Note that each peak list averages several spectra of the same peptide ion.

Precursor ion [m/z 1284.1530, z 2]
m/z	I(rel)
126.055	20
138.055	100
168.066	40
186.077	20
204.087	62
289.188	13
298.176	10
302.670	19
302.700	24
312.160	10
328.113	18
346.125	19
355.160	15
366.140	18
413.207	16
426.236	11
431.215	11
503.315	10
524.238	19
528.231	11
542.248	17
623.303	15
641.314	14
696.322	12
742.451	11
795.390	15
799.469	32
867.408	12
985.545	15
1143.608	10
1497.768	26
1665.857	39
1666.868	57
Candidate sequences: {"EDTITVTAAPAPQESAWGPAATIAAK": 0.90}
Mods: none; Share of listed intensity explained: 41%; Cleavages seen: 9 of 25
Fragment matches: y3+ = 289.19 | y5+ = 503.32 | y8+ = 742.45 | y9+ = 799.47 | y10+ = 985.55 | y12+ = 1143.61 | y15+ = 1497.77 | y17+ = 1665.86 | b3+ = 346.13 | b3-H2O+ = 328.11 | b5-H2O+ = 542.25 | b6-H2O+ = 641.31 | internal-PQE = 355.16 | internal-DTIT = 431.22 | y17+ isotope = 1666.87

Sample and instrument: The sample was sourced from Escherichia coli. The fragmentation method was HCD.